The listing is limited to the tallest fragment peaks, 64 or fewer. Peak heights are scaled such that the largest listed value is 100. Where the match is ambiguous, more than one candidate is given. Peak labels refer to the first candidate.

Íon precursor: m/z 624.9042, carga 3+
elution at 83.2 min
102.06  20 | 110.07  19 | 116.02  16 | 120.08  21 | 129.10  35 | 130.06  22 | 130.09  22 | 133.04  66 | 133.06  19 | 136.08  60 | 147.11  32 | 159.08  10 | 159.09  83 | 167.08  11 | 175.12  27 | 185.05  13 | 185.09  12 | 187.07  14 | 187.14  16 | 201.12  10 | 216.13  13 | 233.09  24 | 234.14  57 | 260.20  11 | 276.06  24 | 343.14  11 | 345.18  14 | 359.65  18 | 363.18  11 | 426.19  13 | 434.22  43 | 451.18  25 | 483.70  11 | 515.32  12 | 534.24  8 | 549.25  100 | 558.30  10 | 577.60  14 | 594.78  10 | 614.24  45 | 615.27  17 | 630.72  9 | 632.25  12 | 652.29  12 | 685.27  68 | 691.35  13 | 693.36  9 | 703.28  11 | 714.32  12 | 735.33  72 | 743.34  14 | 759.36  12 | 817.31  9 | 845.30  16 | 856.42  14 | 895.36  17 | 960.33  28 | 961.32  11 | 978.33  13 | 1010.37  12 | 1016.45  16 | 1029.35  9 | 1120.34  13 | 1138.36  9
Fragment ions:
147.11	y1 +K
234.14	y2 +S
363.18	y3 +E
434.22	y4 +A
549.25	y5 +D
735.33	y6 +W
895.36	y7 +C[Carbamidomethyl]
1010.37	y8 +D
632.25	b5
703.28	b6 +A
978.33	b8 +C[Carbamidomethyl]D
1138.36	b9 +C[Carbamidomethyl]
129.10	y1-H2O
130.09	y1-NH3
216.13	y2-H2O
345.18	y3-H2O
359.65	y6-NH3^2+
451.18	b4-H2O
614.24	b5-H2O
685.27	b6-H2O
343.14	b6-H2O^2+
845.30	b7-H2O
960.33	b8-H2O
1120.34	b9-H2O
102.06	a1
233.09	a2
159.08	internal-DA-CO
187.07	internal-DA
276.06	internal-C[Carbamidomethyl]D
110.07	Imm-H
133.04	Imm-C(cam)
136.08	Imm-Y
159.09	Imm-W
Candidate: EMAHYAC[Carbamidomethyl]DC[Carbamidomethyl]WDAESK
Confidence in the match: 99%
Other candidates: none found
Modifications: carbamidomethylation on C7 and carbamidomethylation on C9; Chemical formula: C77H109N21O28S3; Intensity explained: 71%; Species: Homo sapiens; Order taken from the database: E1-Y5

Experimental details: This one is from Homo sapiens. Sample details: material: colorectal tissue, microdissected cells (FFPE); clinical group: adenoma. Peptide fragmentation: HCD.